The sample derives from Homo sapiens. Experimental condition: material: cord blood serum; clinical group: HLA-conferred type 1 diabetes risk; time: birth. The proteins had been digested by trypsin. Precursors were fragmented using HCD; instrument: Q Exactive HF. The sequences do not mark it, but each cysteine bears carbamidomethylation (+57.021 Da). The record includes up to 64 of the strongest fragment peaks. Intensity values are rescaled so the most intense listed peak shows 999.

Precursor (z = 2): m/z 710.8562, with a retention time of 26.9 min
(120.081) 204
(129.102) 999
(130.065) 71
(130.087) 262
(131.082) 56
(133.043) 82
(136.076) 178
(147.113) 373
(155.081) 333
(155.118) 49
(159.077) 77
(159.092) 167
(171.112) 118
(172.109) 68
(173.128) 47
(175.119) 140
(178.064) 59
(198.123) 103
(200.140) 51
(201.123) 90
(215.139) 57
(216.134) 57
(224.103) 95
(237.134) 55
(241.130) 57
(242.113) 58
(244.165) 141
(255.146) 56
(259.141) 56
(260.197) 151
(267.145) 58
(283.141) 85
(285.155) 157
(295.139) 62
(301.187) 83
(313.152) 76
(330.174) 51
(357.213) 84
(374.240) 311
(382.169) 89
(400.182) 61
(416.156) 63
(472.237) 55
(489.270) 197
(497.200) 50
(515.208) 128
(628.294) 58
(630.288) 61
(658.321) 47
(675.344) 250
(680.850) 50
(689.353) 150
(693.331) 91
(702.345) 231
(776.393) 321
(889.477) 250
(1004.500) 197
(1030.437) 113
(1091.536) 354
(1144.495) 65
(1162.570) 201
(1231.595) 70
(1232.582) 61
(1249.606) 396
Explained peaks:
| m/z | ion |
|---|---|
| 129.102 | y1-H2O |
| 1249.606 | y11 |
| 147.113 | y1 |
| 1091.536 | y9 |
| 776.393 | y6 |
| 374.240 | y3 |
| 130.087 | y1-NH3 |
| 675.344 | y5 |
| 889.477 | y7 |
| 702.345 | precursor-NH3 2+ |
| 1162.570 | y10 |
| 1004.500 | y8 |
| 489.270 | y4 |
| 159.092 | imm W |
| 260.197 | y2 |
| 515.208 | b5-NH3 |
| 1030.437 | b9-NH3 |
| 357.213 | y3-NH3 |
| 159.077 | int(SA) |
| 313.152 | b3-NH3 |
| 1231.595 | y11-H2O |
| 172.109 | b1 |
| 1144.495 | b10-NH3 |
| 416.156 | int(WDN) |
| 400.182 | b4-NH3 |
| 1232.582 | y11-NH3 |
| 628.294 | b6-NH3 |
| 242.113 | b2-NH3 |
| 241.130 | b2-H2O |
| 215.139 | int(LT) |
| 259.141 | b2 |
| 131.082 | int(SA-CO) |
| 472.237 | y4-NH3 |
| 330.174 | b3 |
| 658.321 | y5-NH3 |
Assignment: (+43.01)-KSASDLTWDNLK (fairly confident)
Modified residues: carbamylation on the N-terminus | Precursor mass error: -1.1 ppm | Intensity explained: 68% | Cleavages seen: 11 of 11 | Protein match: Serotransferrin (TF, P02787) | Protein's organism: Homo sapiens | Order not fixed by the main ion series: none